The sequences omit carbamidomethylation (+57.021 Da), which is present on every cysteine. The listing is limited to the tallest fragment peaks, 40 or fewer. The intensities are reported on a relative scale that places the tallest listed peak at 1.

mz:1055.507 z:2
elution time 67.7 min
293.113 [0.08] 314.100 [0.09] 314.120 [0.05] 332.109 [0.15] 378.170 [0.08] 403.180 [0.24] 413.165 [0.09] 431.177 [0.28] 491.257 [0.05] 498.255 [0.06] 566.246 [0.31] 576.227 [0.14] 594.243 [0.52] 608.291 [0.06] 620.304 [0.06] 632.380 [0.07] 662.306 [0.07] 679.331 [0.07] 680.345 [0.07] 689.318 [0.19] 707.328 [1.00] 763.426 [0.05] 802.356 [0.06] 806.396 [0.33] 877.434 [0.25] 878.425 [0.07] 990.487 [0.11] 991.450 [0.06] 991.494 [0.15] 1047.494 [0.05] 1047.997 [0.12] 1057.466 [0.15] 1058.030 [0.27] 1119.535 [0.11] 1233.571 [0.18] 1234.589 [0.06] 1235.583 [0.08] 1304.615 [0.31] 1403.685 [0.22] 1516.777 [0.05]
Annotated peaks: 632.38 -> y5, 990.49 -> y8 +NDE, 1119.54 -> y9 +E, 1233.57 -> y10 +N, 1304.62 -> y11 +A, 1403.69 -> y12 +V, 1516.78 -> y13 +I, 332.11 -> b3 +ESD, 431.18 -> b4 +V, 594.24 -> b5 +Y, 707.33 -> b6 +I, 806.40 -> b7 +V, 877.43 -> b8 +A, 608.29 -> y10-H2O²⁺, 314.10 -> b3-H2O, 413.17 -> b4-H2O, 576.23 -> b5-H2O, 689.32 -> b6-H2O, 403.18 -> a4, 566.25 -> a5, 679.33 -> a6
Likeliest peptide: ESDVYIVANENDEQMILK
Est. probability: 0.99
Matched intensity: 74%; Cleavages seen: 9 of 17; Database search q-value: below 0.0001; Order taken from the database: E1-D3, N11-E13, Q14-K18

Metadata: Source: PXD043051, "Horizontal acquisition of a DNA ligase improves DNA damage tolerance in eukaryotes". Sample origin: Adineta vaga. Conditions of this sample: material: whole animal soluble protein extract. Proteolysis was carried out with trypsin. Spectra were acquired on timsTOF Pro.